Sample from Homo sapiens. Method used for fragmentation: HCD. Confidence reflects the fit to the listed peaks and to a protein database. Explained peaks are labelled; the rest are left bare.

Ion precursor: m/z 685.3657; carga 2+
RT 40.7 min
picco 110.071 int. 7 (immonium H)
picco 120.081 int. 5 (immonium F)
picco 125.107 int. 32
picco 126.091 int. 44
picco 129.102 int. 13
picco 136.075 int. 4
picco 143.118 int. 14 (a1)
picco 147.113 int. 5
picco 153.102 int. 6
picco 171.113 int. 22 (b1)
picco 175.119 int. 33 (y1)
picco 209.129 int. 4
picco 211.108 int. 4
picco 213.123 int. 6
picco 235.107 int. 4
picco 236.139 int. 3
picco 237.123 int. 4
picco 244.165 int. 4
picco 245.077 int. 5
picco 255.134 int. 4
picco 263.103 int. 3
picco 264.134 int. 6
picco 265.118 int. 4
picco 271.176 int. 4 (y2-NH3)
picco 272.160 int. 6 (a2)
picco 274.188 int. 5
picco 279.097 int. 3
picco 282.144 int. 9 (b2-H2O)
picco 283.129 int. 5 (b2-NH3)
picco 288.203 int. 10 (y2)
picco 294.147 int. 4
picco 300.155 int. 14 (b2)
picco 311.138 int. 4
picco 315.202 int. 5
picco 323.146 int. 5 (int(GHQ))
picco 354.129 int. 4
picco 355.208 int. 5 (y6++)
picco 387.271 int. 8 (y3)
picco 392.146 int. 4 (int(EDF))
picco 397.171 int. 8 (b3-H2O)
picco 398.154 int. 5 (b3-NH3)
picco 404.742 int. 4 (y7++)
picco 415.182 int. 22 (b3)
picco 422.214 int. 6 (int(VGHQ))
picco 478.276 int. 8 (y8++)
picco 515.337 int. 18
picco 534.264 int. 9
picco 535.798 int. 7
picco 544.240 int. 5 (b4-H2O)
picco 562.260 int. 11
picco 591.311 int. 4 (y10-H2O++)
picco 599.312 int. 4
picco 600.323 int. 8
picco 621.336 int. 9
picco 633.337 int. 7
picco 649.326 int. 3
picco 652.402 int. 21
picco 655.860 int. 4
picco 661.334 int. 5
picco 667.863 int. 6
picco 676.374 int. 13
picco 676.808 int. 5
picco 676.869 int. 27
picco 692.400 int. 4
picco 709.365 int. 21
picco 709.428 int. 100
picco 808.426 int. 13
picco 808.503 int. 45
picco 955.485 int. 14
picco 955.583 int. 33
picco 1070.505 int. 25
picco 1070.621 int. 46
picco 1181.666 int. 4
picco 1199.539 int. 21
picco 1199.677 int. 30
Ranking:
* (ac)-KEDFVGHQVLR: very high, 99%
Formula: C61H96N18O18 | Error: +1.3 ppm | Explained intensity: 23% | Bonds covered: 8 of 10 | Protein match: Carboxypeptidase A1 (CPA1, P15085) | Protein positions: 17-27